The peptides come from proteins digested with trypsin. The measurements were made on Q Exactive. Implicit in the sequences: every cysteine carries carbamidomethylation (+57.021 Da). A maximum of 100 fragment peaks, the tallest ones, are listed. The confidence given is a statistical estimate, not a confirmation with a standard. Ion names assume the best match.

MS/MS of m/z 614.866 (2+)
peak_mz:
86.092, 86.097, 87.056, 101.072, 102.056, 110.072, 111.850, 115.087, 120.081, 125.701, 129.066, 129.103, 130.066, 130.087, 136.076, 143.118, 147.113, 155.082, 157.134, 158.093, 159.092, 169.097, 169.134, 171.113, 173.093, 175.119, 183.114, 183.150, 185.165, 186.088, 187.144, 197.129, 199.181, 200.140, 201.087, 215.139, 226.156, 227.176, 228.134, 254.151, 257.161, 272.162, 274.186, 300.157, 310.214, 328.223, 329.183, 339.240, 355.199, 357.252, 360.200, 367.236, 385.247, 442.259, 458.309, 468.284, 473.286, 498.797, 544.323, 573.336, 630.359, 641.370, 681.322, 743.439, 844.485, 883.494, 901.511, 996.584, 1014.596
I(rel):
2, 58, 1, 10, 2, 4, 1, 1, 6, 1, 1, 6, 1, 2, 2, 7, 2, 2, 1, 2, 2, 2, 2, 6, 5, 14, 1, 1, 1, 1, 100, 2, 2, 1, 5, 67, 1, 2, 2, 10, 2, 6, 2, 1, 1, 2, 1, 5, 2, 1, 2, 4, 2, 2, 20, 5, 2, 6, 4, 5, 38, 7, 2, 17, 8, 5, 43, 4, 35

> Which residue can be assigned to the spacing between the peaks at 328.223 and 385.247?
The distance between the peaks is 57.024, which fits the residue mass of glycine (G), 57.021.

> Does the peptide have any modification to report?
No reportable modification.

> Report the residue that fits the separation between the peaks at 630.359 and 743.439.
The match is leucine or isoleucine (L/I): gap 113.080, residue mass 113.084.

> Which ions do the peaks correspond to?
y1+ (175.119); y2+ (274.186); y4+ (458.309); y5+ (573.336); y6+ (630.359); y7+ (743.439); y8+ (844.485); y9+ (901.511); y10+ (1014.596); b2+ (215.139); b3+ (328.223); b4+ (385.247); y1-NH3+ (158.093); y2-NH3+ (257.161); y9-H2O+ (883.494); y10-H2O+ (996.584); y10-H2O++ (498.797); b2-H2O+ (197.129); b3-H2O+ (310.214); b4-H2O+ (367.236); b5-H2O+ (468.284); a2+ (187.144); a4+ (357.252); internal LG-CO (143.118); internal LG (171.113); internal LL-CO (199.181); internal LL (227.176); internal LGT-H2O (254.151); internal LGT (272.162); internal DAI (300.157); internal GTIG (329.183); Imm-L/I (86.097)

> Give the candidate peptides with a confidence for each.
TLLGTIGDAIVR [99%]

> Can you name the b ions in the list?
b2, b3 and b4.

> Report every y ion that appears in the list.
y1, y2, y4, y5, y6, y7, y8, y9 and y10.

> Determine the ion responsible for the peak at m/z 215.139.
At m/z 215.139 the ion is b2+, which denotes the first 2 residues (TL), charge 1+.